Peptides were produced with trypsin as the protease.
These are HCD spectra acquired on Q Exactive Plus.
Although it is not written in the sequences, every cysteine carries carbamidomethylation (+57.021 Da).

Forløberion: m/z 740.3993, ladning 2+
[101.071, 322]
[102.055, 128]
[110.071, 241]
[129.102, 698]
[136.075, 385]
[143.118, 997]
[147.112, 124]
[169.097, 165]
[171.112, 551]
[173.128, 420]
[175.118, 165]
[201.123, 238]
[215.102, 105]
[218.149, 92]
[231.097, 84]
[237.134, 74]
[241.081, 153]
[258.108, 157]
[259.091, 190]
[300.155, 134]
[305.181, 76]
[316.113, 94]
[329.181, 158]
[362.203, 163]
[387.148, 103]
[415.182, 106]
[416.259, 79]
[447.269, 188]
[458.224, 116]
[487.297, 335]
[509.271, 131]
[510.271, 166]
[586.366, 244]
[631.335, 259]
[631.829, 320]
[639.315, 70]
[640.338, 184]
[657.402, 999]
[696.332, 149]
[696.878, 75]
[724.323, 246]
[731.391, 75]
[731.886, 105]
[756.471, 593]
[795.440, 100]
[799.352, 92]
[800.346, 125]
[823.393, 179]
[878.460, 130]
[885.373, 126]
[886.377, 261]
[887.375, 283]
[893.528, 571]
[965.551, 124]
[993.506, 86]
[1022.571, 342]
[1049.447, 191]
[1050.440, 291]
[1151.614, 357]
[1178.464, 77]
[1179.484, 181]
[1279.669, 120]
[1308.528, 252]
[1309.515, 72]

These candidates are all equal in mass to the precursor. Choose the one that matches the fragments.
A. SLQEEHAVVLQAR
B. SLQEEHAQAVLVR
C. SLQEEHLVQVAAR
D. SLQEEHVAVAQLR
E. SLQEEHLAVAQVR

Candidate D: SLQEEHVAVAQLR. How many b and y ions does each candidate match? 16 for A, 13 for B, 14 for C, 19 for D and 13 for E.

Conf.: confident, 99%
Interpreted peaks:
m/z 175.118: y1
m/z 416.259: y3
m/z 487.297: y4
m/z 586.366: y5
m/z 657.402: y6
m/z 756.471: y7
m/z 893.528: y8
m/z 447.269: y8^2+
m/z 1022.571: y9
m/z 1151.614: y10
m/z 1279.669: y11
m/z 640.338: y11^2+
m/z 696.878: y12^2+
m/z 201.123: b2
m/z 329.181: b3
m/z 458.224: b4
m/z 724.323: b6
m/z 823.393: b7
m/z 993.506: b9
m/z 631.335: y11-H2O^2+
m/z 631.829: y11-NH3^2+
m/z 173.128: a2
m/z 696.332: a6
m/z 731.391: precursor-H2O^2+
m/z 731.886: precursor-NH3^2+
m/z 143.118: int VA-CO
m/z 171.112: int VA
m/z 231.097: int EE-CO
m/z 237.134: int HV
m/z 241.081: int EE-H2O
m/z 258.108: int QE
m/z 259.091: int EE
m/z 387.148: int QEE
m/z 101.071: Q immonium
m/z 102.055: E immonium
m/z 110.071: H immonium